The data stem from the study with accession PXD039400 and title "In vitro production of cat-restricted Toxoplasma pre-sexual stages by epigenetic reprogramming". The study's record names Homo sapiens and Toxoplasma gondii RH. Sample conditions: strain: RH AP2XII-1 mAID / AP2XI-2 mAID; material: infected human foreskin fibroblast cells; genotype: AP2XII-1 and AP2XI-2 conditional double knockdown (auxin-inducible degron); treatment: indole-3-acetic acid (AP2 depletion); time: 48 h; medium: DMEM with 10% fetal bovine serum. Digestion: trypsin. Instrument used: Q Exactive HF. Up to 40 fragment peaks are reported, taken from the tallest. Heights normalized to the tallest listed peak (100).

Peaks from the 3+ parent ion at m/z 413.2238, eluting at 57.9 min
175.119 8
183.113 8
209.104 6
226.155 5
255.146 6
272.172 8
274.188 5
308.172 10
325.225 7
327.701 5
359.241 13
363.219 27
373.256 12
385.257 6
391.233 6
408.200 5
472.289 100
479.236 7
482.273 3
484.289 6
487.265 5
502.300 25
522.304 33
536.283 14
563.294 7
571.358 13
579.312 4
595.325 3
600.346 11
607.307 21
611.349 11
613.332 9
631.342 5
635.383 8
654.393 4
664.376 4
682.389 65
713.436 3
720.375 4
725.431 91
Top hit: AHVLDAEEVVR, 0.99
Modified residues: none | Precursor mass error: +2.7 ppm | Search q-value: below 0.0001 | Protein match: P-type Ca(2+) transporter (BN1205_025160, B6KJD0) | Order not fixed by the main ion series: A1-H2, L4-D5
Assignments: 502.300 -> y4+ | 536.283 -> b5+ | 373.256 -> y3+ | 308.172 -> b3+ | 613.332 -> y5-H2O+ | 175.119 -> y1+ | 209.104 -> b2+ | 484.289 -> y4-H2O+ | 631.342 -> y5+ | 274.188 -> y2+